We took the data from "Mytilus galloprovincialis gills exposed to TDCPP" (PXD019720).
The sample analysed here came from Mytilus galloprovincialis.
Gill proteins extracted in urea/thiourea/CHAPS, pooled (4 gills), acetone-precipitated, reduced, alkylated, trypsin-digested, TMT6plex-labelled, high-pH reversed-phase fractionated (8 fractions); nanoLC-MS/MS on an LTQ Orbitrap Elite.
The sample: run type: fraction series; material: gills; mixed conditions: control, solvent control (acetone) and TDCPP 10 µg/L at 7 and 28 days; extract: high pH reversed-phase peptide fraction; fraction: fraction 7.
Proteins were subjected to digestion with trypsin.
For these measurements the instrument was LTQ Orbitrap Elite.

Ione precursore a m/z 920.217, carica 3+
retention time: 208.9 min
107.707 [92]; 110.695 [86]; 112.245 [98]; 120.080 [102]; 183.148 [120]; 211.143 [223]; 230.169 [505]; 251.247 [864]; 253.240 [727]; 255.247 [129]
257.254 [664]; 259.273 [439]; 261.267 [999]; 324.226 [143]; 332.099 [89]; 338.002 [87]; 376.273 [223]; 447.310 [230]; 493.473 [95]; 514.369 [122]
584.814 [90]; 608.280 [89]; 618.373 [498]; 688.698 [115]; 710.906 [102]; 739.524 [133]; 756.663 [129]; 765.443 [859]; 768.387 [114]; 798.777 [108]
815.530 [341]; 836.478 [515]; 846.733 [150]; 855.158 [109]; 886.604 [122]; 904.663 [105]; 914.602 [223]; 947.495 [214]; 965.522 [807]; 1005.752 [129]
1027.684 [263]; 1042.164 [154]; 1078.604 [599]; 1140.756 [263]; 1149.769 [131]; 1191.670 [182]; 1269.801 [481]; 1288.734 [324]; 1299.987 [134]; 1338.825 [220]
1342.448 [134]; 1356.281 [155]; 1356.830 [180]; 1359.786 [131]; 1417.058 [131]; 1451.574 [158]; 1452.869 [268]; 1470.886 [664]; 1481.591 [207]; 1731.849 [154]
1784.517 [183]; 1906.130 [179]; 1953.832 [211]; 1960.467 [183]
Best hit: [+229.1629]-IK[+229.1629]DVILESNPLLEAFGNAK[+229.1629]
Confidence in the match: 99%
Other possibilities: n/a
Mods: a TMT 6/10/11-plex tag on the N-terminus, a TMT 6/10/11-plex tag on K2 and a TMT 6/10/11-plex tag on K19 | Monoisotopic mass: 2757.6249 Da | Taxon: Mytilus galloprovincialis | Measured neutral mass: 2757.629 Da | Order taken from the database: I1-D3, G16-N17
Peak identities:
107.707 [92] = ?; 110.695 [86] = ?; 112.245 [98] = ?; 120.080 [102] = immonium F; 183.148 [120] = internal PL-CO; 211.143 [223] = internal PL; 230.169 [505] = cleaved tag; 251.247 [864] = ?; 253.240 [727] = ?; 255.247 [129] = ?
257.254 [664] = ?; 259.273 [439] = ?; 261.267 [999] = ?; 324.226 [143] = internal PLL; 332.099 [89] = ?; 338.002 [87] = ?; 376.273 [223] = y1; 447.310 [230] = y2; 493.473 [95] = ?; 514.369 [122] = ?
584.814 [90] = ?; 608.280 [89] = ?; 618.373 [498] = y4; 688.698 [115] = ?; 710.906 [102] = ?; 739.524 [133] = ?; 756.663 [129] = ?; 765.443 [859] = y5; 768.387 [114] = ?; 798.777 [108] = ?
815.530 [341] = b3; 836.478 [515] = y6; 846.733 [150] = ?; 855.158 [109] = ?; 886.604 [122] = a4; 904.663 [105] = ?; 914.602 [223] = b4; 947.495 [214] = y7-H2O; 965.522 [807] = y7; 1005.752 [129] = ?
1027.684 [263] = b5; 1042.164 [154] = ?; 1078.604 [599] = y8; 1140.756 [263] = b6; 1149.769 [131] = ?; 1191.670 [182] = y9; 1269.801 [481] = b7; 1288.734 [324] = y10; 1299.987 [134] = ?; 1338.825 [220] = b8-H2O
1342.448 [134] = ?; 1356.281 [155] = ?; 1356.830 [180] = b8; 1359.786 [131] = ?; 1417.058 [131] = ?; 1451.574 [158] = ?; 1452.869 [268] = b9-H2O; 1470.886 [664] = b9; 1481.591 [207] = ?; 1731.849 [154] = ?
1784.517 [183] = ?; 1906.130 [179] = b13-NH3; 1953.832 [211] = ?; 1960.467 [183] = ?